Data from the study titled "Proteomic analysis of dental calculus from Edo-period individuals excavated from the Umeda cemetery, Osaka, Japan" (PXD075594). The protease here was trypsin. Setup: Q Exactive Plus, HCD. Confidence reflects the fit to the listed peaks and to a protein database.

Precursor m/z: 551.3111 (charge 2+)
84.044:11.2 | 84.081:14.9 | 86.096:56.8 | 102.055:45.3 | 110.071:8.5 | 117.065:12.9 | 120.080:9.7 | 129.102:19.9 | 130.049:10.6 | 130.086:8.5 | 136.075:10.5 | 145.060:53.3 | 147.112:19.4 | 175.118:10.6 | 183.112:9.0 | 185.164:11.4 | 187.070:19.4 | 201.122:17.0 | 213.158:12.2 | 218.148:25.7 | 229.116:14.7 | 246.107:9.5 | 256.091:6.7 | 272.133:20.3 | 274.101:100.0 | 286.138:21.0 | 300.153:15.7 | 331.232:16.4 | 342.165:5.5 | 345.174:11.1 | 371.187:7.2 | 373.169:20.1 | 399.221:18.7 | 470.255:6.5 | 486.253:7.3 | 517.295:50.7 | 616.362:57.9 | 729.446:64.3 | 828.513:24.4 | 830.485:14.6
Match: SGEVLVGE[+14.0157]VAK, tentative, 60%
Measured neutral mass: 1100.608 Da
Interpreted peaks:
274.101,b3
729.446,y7
616.362,y6
86.096,Imm-L/I
145.060,b2
517.295,y5
102.055,Imm-E
218.148,y2
828.513,y8
286.138,int GEV
373.169,b4
129.102,y1-H2O
187.070,int GE
147.112,y1
399.221,int GEVL
201.122,y2-NH3
300.153,int VGE[+14.0157]
84.081,Imm-K-NH3
229.116,int EV
117.065,a2
213.158,int VL
185.164,int VL-CO
84.044,Imm-E-H2O
345.174,a4
246.107,a3
130.086,y1-NH3
486.253,b5
371.187,int GE[+14.0157]VA
256.091,b3-H2O